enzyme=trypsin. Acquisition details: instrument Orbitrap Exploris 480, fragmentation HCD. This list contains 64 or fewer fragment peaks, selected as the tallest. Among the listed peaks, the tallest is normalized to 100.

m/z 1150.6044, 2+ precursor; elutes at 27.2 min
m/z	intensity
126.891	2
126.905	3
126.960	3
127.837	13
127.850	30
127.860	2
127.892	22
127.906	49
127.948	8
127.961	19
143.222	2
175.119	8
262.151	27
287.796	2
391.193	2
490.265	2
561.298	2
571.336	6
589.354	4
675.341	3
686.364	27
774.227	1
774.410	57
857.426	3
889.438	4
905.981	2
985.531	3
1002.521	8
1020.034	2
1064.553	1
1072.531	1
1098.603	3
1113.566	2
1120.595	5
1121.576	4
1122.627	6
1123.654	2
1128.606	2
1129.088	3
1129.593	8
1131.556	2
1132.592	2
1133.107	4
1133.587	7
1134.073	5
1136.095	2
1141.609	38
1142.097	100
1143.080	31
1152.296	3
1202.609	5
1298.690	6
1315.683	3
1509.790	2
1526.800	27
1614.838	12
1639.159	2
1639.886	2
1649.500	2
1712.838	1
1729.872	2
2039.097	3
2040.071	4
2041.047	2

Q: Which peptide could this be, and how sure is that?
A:
- LAVMRDGNKIAELDVNAVESR (prob. 99%)

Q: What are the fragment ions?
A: 1142.10 [p-NH3(2+)], 774.41 [y7], 1141.61 [p-H2O(2+)], 686.36 [b6], 1526.80 [b14], 262.15 [y2], 1614.84 [y15], 1002.52 [y9], 175.12 [y1], 1298.69 [b12], 571.34 [b5], 1202.61 [y11], 889.44 [y8], 985.53 [b9], 1098.60 [b10], 1315.68 [y12], 675.34 [y6], 857.43 [b8], 561.30 [y5], 1729.87 [y16], 391.19 [y3], 490.27 [y4], 1131.56 [y10], 905.98 [b17(2+)], 1020.03 [b19(2+)], 1712.84 [y16-NH3]

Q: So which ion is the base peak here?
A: The peak at m/z 1142.097 is assigned to p-NH3(2+), which represents the whole peptide after loss of ammonia.